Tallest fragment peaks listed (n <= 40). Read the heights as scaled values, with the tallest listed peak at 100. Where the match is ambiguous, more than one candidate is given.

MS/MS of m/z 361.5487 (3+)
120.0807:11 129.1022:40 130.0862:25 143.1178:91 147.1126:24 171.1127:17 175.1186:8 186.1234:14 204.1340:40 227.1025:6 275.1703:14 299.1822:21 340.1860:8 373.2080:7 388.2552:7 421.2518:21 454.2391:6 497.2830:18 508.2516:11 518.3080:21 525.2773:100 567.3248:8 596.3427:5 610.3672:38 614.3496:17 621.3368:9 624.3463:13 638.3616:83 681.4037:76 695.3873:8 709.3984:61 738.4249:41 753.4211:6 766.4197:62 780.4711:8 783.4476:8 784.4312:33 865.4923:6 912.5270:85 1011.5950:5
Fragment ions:
  147.1126 y1
  204.1340 y2
  275.1703 y3
  388.2552 y4
  614.3496 y6
  421.2518 y8++
  912.5270 y9
  1011.5950 y10
  171.1127 b2
  695.3873 b7
  129.1022 y1-H2O
  130.0862 y1-NH3
  186.1234 y2-H2O
  596.3427 y6-H2O
  753.4211 y7-NH3
  143.1178 a2
  299.1822 internal AAR
  340.1860 internal PEL
  454.2391 internal ARPE
Candidate: AVAARPELAGK (confidence 0.99)
Mods: none; Molecular formula: C47H83N15O14; Mass error: -0.1 ppm; Share of listed intensity explained: 42%; Measured neutral mass: 1081.624 Da; Termini: one end was not made by the enzyme; Residues the ladder does not order: A4-R5, P6-E7

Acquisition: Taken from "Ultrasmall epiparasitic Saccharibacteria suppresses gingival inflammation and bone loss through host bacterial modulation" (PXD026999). Source species: Schaalia odontolytica. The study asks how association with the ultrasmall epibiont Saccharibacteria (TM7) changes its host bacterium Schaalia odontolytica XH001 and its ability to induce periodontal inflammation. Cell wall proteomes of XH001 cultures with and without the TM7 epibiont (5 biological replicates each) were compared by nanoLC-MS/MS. Sample details: material: cell wall; medium: brain heart infusion (BHI) broth; time: 24 h growth; extract: mutanolysin-released cell wall proteins. Enzyme used for proteolysis: trypsin. The mass spectrometer used for acquisition was Orbitrap Fusion.